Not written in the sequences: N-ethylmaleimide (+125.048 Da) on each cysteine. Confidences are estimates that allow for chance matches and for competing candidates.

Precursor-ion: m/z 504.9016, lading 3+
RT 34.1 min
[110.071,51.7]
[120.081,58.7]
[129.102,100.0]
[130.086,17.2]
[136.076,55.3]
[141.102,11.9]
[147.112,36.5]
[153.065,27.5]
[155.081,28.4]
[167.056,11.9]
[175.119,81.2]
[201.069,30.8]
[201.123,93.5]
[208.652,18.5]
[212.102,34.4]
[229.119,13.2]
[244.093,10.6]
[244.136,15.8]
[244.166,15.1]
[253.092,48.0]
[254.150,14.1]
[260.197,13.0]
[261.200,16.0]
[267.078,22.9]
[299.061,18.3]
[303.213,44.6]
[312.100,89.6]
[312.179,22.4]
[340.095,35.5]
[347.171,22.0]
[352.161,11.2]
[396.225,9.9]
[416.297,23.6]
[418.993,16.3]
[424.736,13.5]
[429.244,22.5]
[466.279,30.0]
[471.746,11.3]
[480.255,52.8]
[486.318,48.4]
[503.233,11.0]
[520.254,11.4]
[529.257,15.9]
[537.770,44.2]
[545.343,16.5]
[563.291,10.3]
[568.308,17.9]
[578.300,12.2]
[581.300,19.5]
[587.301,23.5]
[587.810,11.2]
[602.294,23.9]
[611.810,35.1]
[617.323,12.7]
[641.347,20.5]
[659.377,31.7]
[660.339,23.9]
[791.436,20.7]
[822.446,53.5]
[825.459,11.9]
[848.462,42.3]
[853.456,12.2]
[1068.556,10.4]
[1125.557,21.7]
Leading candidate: [Gln->pyro-Glu]-QCVDHYNEIKR
Match probability: 99%
Lower-ranked matches: none close
Modified residues: cyclisation to pyroglutamate on the N-terminus
Matched intensity: 37%
Measured neutral mass: 1511.683 Da
Order taken from the database: Q1-C2
Marked peaks: {"110.071": "imm. H", "136.076": "imm. Y", "175.119": "y1", "208.652": "y3++", "303.213": "y2", "312.100": "a2", "340.095": "b2", "352.161": "internal VDH", "416.297": "y3", "471.746": "y7-NH3++", "480.255": "y7++", "529.257": "y8-NH3++", "537.770": "y8++", "545.343": "y4", "578.300": "y9-H2O++", "587.301": "y9++", "659.377": "y5", "822.446": "y6"}

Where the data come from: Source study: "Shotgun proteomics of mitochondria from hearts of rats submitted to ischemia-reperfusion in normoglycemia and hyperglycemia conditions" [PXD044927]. The biological material was derived from Rattus norvegicus. Study of how hyperglycemia affects heart sensitivity to ischemia-reperfusion. Isolated rat hearts were perfused ex vivo with normoglycemic or hyperglycemic Krebs-Henseleit buffer and submitted to ischemia-reperfusion, and cardiac mitochondria were analysed by label-free shotgun proteomics. Experimental condition: material: cardiac mitochondria; treatment: ex vivo ischemia-reperfusion; medium: hyperglycemic Krebs-Henseleit buffer. Enzyme: trypsin. Acquisition instrument: Q Exactive HF.